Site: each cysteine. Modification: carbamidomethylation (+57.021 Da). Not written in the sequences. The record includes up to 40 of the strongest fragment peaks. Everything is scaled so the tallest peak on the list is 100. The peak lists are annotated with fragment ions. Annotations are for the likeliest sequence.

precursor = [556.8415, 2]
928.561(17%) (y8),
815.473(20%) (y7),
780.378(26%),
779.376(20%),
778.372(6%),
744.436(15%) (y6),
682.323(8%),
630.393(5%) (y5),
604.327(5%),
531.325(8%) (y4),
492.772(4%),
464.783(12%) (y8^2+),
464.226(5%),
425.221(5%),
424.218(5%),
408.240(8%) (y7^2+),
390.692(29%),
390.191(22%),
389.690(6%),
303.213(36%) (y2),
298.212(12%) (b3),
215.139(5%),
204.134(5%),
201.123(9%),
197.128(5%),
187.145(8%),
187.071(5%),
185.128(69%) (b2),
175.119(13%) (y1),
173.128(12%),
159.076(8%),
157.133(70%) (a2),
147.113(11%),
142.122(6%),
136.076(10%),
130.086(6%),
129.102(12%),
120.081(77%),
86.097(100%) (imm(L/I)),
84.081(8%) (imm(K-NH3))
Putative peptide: AILANVLDKR
Estimated confidence: 99%
Not ruled out: none
Mods: none | Formula: C49H89N15O14 | Mass error: -2.6 ppm | Intensity explained: 55% | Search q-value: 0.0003 | Protein's organism: Segatella baroniae | Order not shown by the fragments: A1-I2, L7-D8

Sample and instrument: The sample was prepared from Segatella baroniae B14. Recorded for this sample: strain: B14; material: cells; medium: M2-B. The proteins were cleaved with trypsin. Spectra were acquired by HCD fragmentation; the instrument was Q Exactive HF.